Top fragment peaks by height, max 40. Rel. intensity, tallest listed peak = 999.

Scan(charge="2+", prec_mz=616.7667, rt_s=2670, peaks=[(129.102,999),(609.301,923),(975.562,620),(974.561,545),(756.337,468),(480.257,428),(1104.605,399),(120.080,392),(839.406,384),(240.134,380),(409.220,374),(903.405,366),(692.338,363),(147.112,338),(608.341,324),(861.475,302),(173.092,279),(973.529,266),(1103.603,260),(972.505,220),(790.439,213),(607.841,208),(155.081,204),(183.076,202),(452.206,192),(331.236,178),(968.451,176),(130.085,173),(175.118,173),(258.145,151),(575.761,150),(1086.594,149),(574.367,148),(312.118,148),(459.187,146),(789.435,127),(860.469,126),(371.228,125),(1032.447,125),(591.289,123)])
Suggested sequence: EAEFM[Oxidation]EASFR
Probability correct: 99%
PTMs: oxidation on M5
Molecular formula: C53H77N13O19S
Precursor mass error: +0.7 ppm
Share of listed intensity explained: 44%
Bond coverage: 7 of 9
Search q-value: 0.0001
Residues whose order the peaks leave open: E1-A2, S8-F9
Interpreted peaks: immonium F = 120.080 | a2 = 173.092 | y1 = 175.118 | b2-18 = 183.076 | b3-18 = 312.118 | y3 = 409.220 | y7(2+) = 452.206 | b4-18 = 459.187 | y4 = 480.257 | y5-18 = 591.289 | y5 = 609.301 | y6-64 = 692.338 | y6 = 756.337 | y7-64 = 839.406 | y7 = 903.405 | y8-64 = 968.451 | y8 = 1032.447
Probably co-isolated: KELATDIEALK (2+, m/z 615.85): y1 = 147.112 | b2 = 258.145 | y3 = 331.236 | b3 = 371.228 | y7 = 789.435 | y8 = 860.469

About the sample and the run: Sample from Lathyrus oleraceus. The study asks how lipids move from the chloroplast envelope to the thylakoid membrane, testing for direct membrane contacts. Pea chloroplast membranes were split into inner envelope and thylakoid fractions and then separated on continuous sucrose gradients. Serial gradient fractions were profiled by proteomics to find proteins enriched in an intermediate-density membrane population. Sample conditions: material: chloroplast membrane fraction; extract: sucrose gradient membrane fraction, in-gel tryptic digest. Digestion of the proteins employed trypsin. The mass spectrometer used for acquisition was Orbitrap Eclipse.